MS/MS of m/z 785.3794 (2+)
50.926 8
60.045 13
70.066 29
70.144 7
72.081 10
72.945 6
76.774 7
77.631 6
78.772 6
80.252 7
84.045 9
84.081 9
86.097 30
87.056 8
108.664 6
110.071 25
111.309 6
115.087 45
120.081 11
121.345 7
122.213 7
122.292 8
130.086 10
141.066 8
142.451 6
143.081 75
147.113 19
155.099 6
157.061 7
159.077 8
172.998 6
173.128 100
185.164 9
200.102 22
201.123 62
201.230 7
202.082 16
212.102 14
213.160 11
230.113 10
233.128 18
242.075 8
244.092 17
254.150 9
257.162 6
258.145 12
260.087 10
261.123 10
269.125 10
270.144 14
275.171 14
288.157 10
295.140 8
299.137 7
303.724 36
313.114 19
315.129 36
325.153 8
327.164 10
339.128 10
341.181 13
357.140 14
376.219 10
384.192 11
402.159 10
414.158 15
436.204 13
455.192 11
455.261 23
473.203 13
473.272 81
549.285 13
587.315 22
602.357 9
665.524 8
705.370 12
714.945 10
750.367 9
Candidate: AAGDSATVFYNPTQK (secure, 99%)
Modifications: none | Elemental formula: C69H104N18O24 | Precursor error: -1.8 ppm | Backbone bonds with an ion: 10 of 14 | Cleavage: one end was not made by the enzyme
Explained peaks:
ion	m/z
Imm-S	60.045
Imm-P	70.066
Imm-V	72.081
Imm-Q-17	84.045
Imm-K-17	84.081
Imm-N	87.056
a2	115.087
Imm-F	120.081
y1-17	130.086
b2	143.081
y1	147.113
b3	200.102
internal GDS-18	242.075
internal AGD	244.092
y2-18	257.162
y2-17	258.145
internal GDS	260.087
y2	275.171
b4	315.129
internal PTQ	327.164
y3	376.219
b5	402.159
b6-18	455.192
y4-18	455.261
b6	473.203
y4	473.272
y9^2	549.285
y5	587.315

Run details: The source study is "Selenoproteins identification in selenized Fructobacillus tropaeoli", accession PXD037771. Species of origin: Fructobacillus tropaeoli. Recorded for this sample: strain: CRL 2034; material: cell-free extract; medium: MRSf; time: 24 h growth; extract: size-exclusion chromatography selenium peak fraction, trypsin digest. For digestion, trypsin was used. Spectra were acquired by HCD fragmentation; the instrument was Q Exactive HF.